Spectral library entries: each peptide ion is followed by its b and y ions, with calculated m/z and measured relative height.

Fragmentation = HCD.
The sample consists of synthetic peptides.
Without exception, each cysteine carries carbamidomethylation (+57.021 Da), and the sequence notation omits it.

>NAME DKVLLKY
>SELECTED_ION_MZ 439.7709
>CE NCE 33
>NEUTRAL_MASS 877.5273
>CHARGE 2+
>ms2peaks
  182.081=100% = y1
  244.129=28% = b2
  310.176=52% = y2
  343.198=24% = b3
  382.257=9% = y6 2+
  423.260=17% = y3
  456.282=25% = b4
  536.344=18% = y4
  569.366=14% = b5
  635.413=22% = y5

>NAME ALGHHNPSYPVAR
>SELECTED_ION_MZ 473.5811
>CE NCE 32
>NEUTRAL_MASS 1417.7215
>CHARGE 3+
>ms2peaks
  175.119=14% = y1
  185.128=8% = b2
  221.642=22% = y4 2+
  246.156=7% = y2
  303.174=3% = y5 2+
  315.659=12% = b6 2+
  345.224=11% = y3
  364.185=6% = b7 2+
  379.209=3% = b4
  395.216=4% = y7 2+
  407.701=14% = b8 2+
  442.277=100% = y4
  489.233=2% = b9 2+
  516.268=9% = b5
  520.767=6% = y9 2+
  605.341=29% = y5
  617.807=5% = y11 2+
  630.311=22% = b6
  674.349=3% = y12 2+
  692.373=11% = y6
  789.425=23% = y7
  814.395=5% = b8
  903.468=8% = y8
  977.459=2% = b9
  1040.527=3% = y9

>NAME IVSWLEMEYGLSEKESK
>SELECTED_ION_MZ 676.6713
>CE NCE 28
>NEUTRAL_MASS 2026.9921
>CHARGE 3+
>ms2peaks
  147.113=4% = y1
  213.160=35% = b2
  234.145=11% = y2
  300.192=5% = b3
  363.187=3% = y3
  486.271=2% = b4
  491.282=6% = y4
  520.767=2% = y9 2+
  585.288=2% = y10 2+
  620.325=3% = y5
  650.808=7% = y11 2+
  707.357=12% = y6
  715.329=16% = y12 2+
  771.871=32% = y13 2+
  820.441=4% = y7
  859.438=2% = b7
  864.911=12% = y14 2+
  877.463=16% = y8
  908.427=100% = y15 2+
  957.961=15% = y16 2+
  1040.526=14% = y9
  1151.544=1% = b9
  1169.568=8% = y10
  1300.609=10% = y11
  1429.651=7% = y12
  1542.736=3% = y13

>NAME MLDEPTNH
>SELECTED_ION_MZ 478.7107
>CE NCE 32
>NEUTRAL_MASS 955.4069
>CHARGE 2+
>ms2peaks
  156.077=47% = y1
  245.132=31% = b2
  270.120=47% = y2
  360.159=25% = b3
  468.220=100% = y4
  597.263=16% = y5
  712.290=76% = y6
  825.374=24% = y7

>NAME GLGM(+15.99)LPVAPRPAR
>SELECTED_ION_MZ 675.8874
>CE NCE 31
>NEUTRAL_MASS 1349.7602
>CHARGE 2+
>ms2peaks
  171.113=10% = b2
  175.119=80% = y1
  228.134=27% = b3
  343.209=53% = y3
  375.170=38% = b4
  432.264=85% = y8 2+
  488.254=19% = b5
  488.806=30% = y9 2+
  562.324=5% = y10 2+
  590.835=27% = y11 2+
  596.363=23% = y5
  684.375=7% = b7
  755.412=6% = b8
  766.468=8% = y7
  863.521=100% = y8
  976.605=7% = y9
  1008.566=23% = b10
  1176.656=20% = b12

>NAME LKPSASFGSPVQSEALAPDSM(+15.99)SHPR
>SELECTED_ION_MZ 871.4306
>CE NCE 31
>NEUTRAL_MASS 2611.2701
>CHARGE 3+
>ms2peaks
  175.119=4% = y1
  242.186=16% = b2
  272.172=22% = y2
  365.669=3% = y6 2+
  409.231=5% = y3
  471.709=43% = y8 2+
  496.263=5% = y4
  507.227=15% = y9 2+
  563.769=2% = y10 2+
  584.340=1% = b6
  599.288=3% = y11 2+
  600.325=4% = b12 2+
  643.841=2% = b13 2+
  708.362=4% = b14 2+
  730.330=20% = y6
  743.880=7% = b15 2+
  788.430=1% = b8
  800.422=2% = b16 2+
  845.357=7% = y7
  875.462=10% = b9
  941.442=3% = y18 2+
  942.410=100% = y8
  1013.447=39% = y9
  1014.976=2% = y19 2+
  1058.492=3% = y20 2+
  1071.583=12% = b11
  1126.531=16% = y10
  1137.526=2% = y22 2+
  1186.053=10% = y23 2+
  1197.568=10% = y11
  1199.642=6% = b12
  1326.611=4% = y12
  1413.643=7% = y13
  1415.717=1% = b14
  1486.754=4% = b15
  1541.701=3% = y14
  1640.770=1% = y15
  1670.875=2% = b17
  1737.823=2% = y16

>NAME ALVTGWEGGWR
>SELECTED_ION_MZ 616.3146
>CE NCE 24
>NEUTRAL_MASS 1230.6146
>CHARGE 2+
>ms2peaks
  175.119=9% = y1
  185.128=53% = b2
  284.197=26% = b3
  361.198=3% = y2
  385.245=13% = b4
  395.685=3% = y6 2+
  418.220=2% = y3
  442.266=5% = b5
  474.720=14% = y8 2+
  475.241=16% = y4
  524.254=29% = y9 2+
  580.796=3% = y10 2+
  604.284=21% = y5
  628.345=4% = b6
  757.388=4% = b7
  790.363=20% = y6
  847.385=57% = y7
  948.432=100% = y8
  1047.501=32% = y9

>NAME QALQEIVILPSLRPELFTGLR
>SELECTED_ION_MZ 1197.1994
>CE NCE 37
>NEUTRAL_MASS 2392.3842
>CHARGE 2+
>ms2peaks
  175.119=100% = y1
  200.103=52% = b2
  313.187=67% = b3
  441.246=15% = b4
  570.288=47% = b5
  683.372=50% = b6
  693.399=23% = y12 2+
  706.425=50% = y6
  749.941=23% = y13 2+
  782.441=47% = b7
  912.559=90% = y16 2+
  932.520=55% = y8
  977.080=22% = y17 2+
  1385.790=50% = y12

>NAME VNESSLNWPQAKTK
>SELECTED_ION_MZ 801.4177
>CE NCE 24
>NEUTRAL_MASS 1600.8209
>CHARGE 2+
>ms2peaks
  147.113=3% = y1
  214.119=22% = b2
  248.160=26% = y2
  343.161=19% = b3
  376.255=15% = y3
  430.193=7% = b4
  447.293=10% = y4
  517.225=6% = b5
  630.341=23% = y11 2+
  672.404=100% = y6
  694.862=37% = y12 2+
  744.352=12% = b7
  751.884=41% = y13 2+
  858.483=35% = y7
  930.432=28% = b8
  972.526=42% = y8
  1085.610=22% = y9
  1172.642=19% = y10
  1259.674=22% = y11
  1388.717=6% = y12